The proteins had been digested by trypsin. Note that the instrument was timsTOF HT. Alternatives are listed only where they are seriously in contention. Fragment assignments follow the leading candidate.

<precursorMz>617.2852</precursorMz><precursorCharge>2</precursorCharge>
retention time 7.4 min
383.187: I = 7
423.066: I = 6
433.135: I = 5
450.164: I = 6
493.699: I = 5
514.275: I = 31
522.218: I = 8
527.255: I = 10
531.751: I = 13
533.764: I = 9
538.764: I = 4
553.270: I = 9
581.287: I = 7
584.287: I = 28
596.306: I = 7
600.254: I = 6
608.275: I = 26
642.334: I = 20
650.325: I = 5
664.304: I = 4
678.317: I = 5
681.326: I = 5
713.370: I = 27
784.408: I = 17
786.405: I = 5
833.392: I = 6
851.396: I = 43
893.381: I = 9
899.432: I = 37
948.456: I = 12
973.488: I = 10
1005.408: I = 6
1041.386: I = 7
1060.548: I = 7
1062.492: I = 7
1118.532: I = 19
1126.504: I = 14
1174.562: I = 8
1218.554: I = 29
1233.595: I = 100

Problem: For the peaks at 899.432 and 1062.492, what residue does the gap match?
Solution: Gap of 163.060 observed, consistent with residue mass 163.063 for tyrosine (Y).

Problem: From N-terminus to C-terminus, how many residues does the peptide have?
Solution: The peptide is 13 residues long.

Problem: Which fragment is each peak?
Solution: 433.135 = b4-NH3, 450.164 = b4, 514.275 = y6, 531.751 = y11²⁺, 608.275 = precursor-H2O²⁺, 642.334 = y7, 713.370 = y8, 784.408 = y9, 899.432 = y10, 1062.492 = y11, 1126.504 = b12-H2O

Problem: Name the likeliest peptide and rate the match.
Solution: GNYDAAQRGPGGA (very high, 99%)